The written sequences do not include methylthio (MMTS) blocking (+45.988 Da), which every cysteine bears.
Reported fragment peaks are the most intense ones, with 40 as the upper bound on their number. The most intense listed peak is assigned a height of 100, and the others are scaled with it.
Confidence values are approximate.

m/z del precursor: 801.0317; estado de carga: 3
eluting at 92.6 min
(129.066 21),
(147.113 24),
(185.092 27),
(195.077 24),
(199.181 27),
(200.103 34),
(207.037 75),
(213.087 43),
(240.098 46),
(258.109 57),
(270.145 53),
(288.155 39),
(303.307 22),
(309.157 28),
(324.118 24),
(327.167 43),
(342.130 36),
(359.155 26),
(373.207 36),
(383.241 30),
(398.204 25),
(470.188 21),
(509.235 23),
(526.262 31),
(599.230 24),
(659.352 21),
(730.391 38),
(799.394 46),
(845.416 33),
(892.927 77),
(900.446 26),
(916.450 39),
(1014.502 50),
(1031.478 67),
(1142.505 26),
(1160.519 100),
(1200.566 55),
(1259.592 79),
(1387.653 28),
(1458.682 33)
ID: ETEQEPTQAQVEDADAFEHVK (prob. 0.99)
Modified residues: none | Molecular formula: C101H153N27O41 | Calculated monoisotopic mass: 2400.0717 Da | Intensity explained: 65% | Backbone bonds with an ion: 12 of 20 | Observed mass: 2400.073 Da | Residues whose order the peaks leave open: E1-E5, P6-Q8, F17-E18, H19-V20
Ions assigned: y1 at 147.113, int(QA) at 200.103, b2-H2O at 213.087, int(EQ-H2O) at 240.098, int(EQ) at 258.109, int(PTQ-H2O) at 309.157, int(PTQ) at 327.167, b3-H2O at 342.130, int(TEQ) at 359.155, y3 at 383.241, int(PTQA) at 398.204, b4-H2O at 470.188, int(PTQAQ) at 526.262, b5-H2O at 599.230, y5 at 659.352, y6 at 730.391, y7 at 845.416, y16 2+ at 892.927, y8 at 916.450, y9 at 1031.478, b10 at 1142.505, y10 at 1160.519, y11 at 1259.592, y12 at 1387.653, y13 at 1458.682
Probably mixed in: SSILWNTPNSQPEK/2 at m/z 800.90, with b3 at 288.155, y3 at 373.207, y7 at 799.394, y8 at 900.446, y10 at 1200.566

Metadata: Derived from Mus musculus. Sample conditions: strain: TSGFP trophoblast stem cell line; material: trophoblast stem cells; genotype: Tbl1x-3xFlag overexpression; treatment: PD0325901; dose: 3 µM; extract: anti-FLAG co-immunoprecipitation of nuclear extract, on-bead digest; method: Q Exactive HF. Protease for the digest: trypsin. The data were collected using HCD fragmentation.